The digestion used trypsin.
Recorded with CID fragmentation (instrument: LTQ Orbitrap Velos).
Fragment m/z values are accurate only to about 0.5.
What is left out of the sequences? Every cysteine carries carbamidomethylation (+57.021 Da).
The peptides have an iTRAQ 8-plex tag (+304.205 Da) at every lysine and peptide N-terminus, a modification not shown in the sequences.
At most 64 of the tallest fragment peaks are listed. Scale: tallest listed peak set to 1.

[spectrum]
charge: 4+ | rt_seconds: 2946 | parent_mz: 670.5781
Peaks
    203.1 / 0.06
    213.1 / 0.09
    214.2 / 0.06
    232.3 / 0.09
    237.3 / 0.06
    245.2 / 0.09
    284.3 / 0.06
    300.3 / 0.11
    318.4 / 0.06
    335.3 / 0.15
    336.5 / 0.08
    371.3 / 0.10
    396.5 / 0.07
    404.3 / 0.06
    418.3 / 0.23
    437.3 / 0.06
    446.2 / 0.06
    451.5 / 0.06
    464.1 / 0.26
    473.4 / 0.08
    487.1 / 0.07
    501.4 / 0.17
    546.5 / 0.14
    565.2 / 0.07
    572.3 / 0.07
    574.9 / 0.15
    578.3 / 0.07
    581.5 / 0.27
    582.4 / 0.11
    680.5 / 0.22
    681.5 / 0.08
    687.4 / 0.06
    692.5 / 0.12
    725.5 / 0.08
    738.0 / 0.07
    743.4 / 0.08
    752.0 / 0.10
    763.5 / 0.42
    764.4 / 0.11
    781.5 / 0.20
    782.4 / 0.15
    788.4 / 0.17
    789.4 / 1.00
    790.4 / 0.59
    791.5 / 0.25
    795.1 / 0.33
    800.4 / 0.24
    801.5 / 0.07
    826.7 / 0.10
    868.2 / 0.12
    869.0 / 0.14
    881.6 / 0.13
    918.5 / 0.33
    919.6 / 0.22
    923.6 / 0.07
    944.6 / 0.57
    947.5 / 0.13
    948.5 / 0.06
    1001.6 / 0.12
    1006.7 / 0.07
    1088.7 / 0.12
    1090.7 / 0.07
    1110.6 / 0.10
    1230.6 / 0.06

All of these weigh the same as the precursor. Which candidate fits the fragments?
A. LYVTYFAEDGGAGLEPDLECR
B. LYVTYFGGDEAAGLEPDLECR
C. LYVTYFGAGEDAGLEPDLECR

Pick B, LYVTYFGGDEAAGLEPDLECR.

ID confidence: 99%
Explained peaks:
335.3	y2
418.3	b1
446.2	y3-H2O
546.5	b6²⁺
574.9	b7²⁺
581.5	b2
582.4	b2+i
680.5	b3 or y12²⁺
692.5	y5
725.5	b10²⁺
738.0	y13²⁺
752.0	b11-H2O²⁺
763.5	b4-H2O
764.4	b4-H2O+i
781.5	b4
789.4	y6
790.4	y6+i
795.1	y15²⁺
881.6	b14²⁺
918.5	y7
919.6	y7+i
944.6	b5
1088.7	y9
1230.6	y11